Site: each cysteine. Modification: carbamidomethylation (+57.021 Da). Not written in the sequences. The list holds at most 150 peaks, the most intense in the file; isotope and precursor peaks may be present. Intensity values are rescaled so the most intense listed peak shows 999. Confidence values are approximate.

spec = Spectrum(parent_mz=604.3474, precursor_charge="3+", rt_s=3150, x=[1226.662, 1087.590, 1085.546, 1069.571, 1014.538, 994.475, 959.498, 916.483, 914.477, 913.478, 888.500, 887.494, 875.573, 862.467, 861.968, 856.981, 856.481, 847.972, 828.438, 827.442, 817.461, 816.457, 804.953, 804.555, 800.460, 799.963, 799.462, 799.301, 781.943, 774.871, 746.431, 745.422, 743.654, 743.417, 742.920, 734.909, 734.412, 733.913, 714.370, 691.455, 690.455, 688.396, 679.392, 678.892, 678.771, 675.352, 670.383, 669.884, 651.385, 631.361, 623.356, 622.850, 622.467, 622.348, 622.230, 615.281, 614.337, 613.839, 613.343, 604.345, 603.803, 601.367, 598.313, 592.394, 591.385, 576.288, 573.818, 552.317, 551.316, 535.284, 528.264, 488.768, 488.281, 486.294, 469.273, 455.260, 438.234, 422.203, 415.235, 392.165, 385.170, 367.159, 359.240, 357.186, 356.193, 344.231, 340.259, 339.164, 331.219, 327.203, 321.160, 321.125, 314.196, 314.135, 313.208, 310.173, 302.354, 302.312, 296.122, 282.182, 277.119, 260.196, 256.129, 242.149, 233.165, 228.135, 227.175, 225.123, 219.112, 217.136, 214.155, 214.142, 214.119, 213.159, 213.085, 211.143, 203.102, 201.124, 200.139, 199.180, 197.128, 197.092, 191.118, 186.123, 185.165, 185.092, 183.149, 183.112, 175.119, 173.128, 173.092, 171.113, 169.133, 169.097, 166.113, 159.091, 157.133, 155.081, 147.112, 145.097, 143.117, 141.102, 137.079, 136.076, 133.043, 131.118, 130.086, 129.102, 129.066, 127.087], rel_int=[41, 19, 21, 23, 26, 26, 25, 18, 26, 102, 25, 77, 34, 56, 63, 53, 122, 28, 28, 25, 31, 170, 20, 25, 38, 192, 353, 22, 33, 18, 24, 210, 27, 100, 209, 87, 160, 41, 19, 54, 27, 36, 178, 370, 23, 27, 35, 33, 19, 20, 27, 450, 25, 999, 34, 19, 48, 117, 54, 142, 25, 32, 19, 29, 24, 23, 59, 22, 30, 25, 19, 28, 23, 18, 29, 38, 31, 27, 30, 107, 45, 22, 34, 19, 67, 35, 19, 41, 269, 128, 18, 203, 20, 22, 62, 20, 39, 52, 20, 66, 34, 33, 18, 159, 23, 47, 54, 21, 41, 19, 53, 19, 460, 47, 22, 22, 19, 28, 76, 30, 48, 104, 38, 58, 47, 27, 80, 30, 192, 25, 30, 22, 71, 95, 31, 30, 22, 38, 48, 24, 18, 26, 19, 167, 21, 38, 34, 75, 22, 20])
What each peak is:
- y1 +R, 175.119
- y2 +R, 331.219
- y2++, 166.113
- y8++, 488.768
- y10++ +GL, 573.818
- y11++ +P, 622.348
- y12++ +L, 678.892
- y13++ +Q, 742.920
- y14++ +L, 799.462
- y15++ +N, 856.481
- b2 +VN, 214.119
- b3 +L, 327.203
- b4 +Q, 455.260
- y2-H2O, 313.208
- y2-NH3, 314.196
- y4-NH3, 576.288
- y5-NH3, 675.352
- y8-NH3, 959.498
- y11-NH3, 1226.662
- y11-H2O++, 613.343
- y11-NH3++, 613.839
- y12-H2O++, 669.884
- y12-NH3++, 670.383
- y13-H2O++, 733.913
- y13-NH3++, 734.412
- y15-NH3++, 847.972
- b2-NH3, 197.092
- b3-NH3, 310.173
- b4-NH3, 438.234
- b5-NH3, 551.316
- a2, 186.123
- parent+++, 604.345
- int(PG-CO), 127.087
- int(GL-CO), 143.117
- int(PG), 155.081
- int(GL), 171.113
- int(LP-CO), 183.149
- int(LV-CO), 185.165
- int(NL-CO), 200.139
- int(LP), 211.143
- int(LV), 213.159
- int(LQ-CO), 214.155
- int(NL), 228.135
- int(LQ), 242.149
- int(NLQ), 356.193
- int(NLQL), 469.273
- int(PGLGNL), 552.317
- y11-NH3++ isotope, 614.337
- y11++ isotope, 622.850
- y11++ 2nd isotope, 623.356
- y12++ isotope, 679.392
- y13-NH3++ isotope, 734.909
- y13++ isotope, 743.417
- y14++ isotope, 799.963
- y14++ 2nd isotope, 800.460
- y15++ isotope, 856.981
Proposed sequence: VNLQLPGLGNLVFDRR
Posterior probability: 99%
Also possible: n/a
Modified residues: none | Formula: C81H135N25O22 | Theoretical neutral mass: 1810.0214 Da

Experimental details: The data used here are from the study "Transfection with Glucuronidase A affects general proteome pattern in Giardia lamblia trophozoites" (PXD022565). The sample material stems from Giardia duodenalis assemblage B. Sample conditions: strain: WBC6; material: trophozoites; genotype: wild type (untransfected); medium: modified TYI-S-33. Cleaved with trypsin. Fragment spectra were generated by HCD and measured on Q Exactive HF.